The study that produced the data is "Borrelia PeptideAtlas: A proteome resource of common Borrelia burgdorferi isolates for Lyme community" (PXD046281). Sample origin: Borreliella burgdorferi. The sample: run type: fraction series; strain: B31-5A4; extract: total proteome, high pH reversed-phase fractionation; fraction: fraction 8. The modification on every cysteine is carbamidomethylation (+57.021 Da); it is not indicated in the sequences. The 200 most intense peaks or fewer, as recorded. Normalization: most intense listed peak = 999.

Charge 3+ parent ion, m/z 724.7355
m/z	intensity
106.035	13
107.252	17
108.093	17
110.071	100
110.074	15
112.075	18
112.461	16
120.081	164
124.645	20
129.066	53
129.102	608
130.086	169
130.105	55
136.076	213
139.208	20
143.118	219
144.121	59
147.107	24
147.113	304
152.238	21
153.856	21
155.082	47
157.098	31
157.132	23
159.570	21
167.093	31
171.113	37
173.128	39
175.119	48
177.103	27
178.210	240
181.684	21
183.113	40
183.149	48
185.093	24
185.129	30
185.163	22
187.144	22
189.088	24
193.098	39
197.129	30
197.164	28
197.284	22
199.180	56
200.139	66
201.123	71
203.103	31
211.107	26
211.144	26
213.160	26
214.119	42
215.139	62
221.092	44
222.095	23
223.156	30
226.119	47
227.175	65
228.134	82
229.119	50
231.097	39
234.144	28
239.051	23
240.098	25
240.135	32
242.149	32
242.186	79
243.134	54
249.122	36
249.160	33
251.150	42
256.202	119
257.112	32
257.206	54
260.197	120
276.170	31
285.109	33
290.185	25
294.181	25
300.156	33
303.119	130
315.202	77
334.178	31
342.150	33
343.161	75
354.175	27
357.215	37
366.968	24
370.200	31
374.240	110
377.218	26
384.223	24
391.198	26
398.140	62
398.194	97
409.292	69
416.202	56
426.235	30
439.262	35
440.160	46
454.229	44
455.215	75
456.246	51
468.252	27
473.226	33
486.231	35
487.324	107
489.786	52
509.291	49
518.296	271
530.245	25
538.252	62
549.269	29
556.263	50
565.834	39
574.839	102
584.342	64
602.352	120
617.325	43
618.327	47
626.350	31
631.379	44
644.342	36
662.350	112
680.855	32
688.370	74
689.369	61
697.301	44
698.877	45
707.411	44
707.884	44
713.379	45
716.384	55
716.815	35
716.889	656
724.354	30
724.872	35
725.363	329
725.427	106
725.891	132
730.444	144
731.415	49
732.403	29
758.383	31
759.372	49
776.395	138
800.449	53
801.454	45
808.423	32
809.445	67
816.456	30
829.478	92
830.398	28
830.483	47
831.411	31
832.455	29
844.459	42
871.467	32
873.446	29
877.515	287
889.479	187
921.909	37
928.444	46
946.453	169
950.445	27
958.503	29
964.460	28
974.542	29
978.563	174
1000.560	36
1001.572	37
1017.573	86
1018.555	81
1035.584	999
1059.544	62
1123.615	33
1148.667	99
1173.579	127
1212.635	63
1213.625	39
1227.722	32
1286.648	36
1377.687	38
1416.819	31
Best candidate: SNLHGAKSDLIGTFKDLNIK picked at isotope +1 (90%)
Elemental formula: C96H159N27O30
Matched intensity: 44%
Bond coverage: 12 of 19
Annotated peaks:
147.11,y1
260.20,y2
374.24,y3
487.32,y4
602.35,y5
730.44,y6
877.52,y7
439.26,y7++
978.56,y8
489.79,y8++
1035.58,y9
518.30,y9++
1148.67,y10
574.84,y10++
631.38,y11++
732.40,y13++
129.10,y1-H2O
130.09,y1-NH3
242.19,y2-H2O
357.22,y3-NH3
584.34,y5-H2O
1017.57,y9-H2O
1018.56,y9-NH3
509.29,y9-H2O++
565.83,y10-H2O++
129.07,GA internal
143.12,IG-CO internal
171.11,IG internal
199.18,LI-CO internal
200.14,AK internal
201.12,DL-CO internal
223.16,LH-CO internal
227.18,LI internal
228.13,NL internal
229.12,DL internal
249.12,TF internal
251.15,LH internal
276.17,FK internal
343.16,DLN internal
377.22,TFK internal
391.20,FKD internal
456.25,DLNI internal
110.07,imm H
120.08,imm F
130.11,y1-H2O M+1
144.12,IG-CO internal M+1